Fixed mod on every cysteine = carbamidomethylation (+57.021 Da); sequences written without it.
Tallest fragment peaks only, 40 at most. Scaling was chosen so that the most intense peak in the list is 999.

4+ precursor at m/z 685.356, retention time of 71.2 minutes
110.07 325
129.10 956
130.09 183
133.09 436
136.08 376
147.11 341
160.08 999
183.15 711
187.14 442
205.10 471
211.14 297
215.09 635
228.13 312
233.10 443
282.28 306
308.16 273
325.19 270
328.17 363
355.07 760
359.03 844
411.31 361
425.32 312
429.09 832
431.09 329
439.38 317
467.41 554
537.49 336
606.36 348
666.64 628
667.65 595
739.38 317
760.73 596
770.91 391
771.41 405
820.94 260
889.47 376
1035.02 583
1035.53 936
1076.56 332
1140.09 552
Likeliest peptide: MTINPIYEHVGYTTLNREPAYKK (prob. 90%)
Mods: none
Formula: C124H192N32O36S
Calculated monoisotopic mass: 2737.3898 Da
Matched intensity: 41%
Bonds covered: 6 of 22
From protein: N-chimaerin (CHN1, P15882)
Measured neutral mass: 2737.395 Da
Order taken from the database: M1-T2, I3-N4, P5-I6, Y7-V10, G11-E18, P19-K22
What each peak is: y1-H2O+ (129.10); y17++ 13C (1035.53); b2-H2O+ (215.09); y17++ (1035.02); y19++ (1140.09); a2+ (205.10); b2+ (233.10); y13++ 13C (771.41); y13++ (770.91); immonium Y (136.08); b3-H2O+ (328.17); y5+ (606.36); y1+ (147.11); immonium H (110.07); internal-PIYEHV (739.38); internal-INP (325.19); y1-NH3+ (130.09)

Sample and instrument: Sample: Homo sapiens. Protease used: trypsin. Spectra were acquired by HCD fragmentation.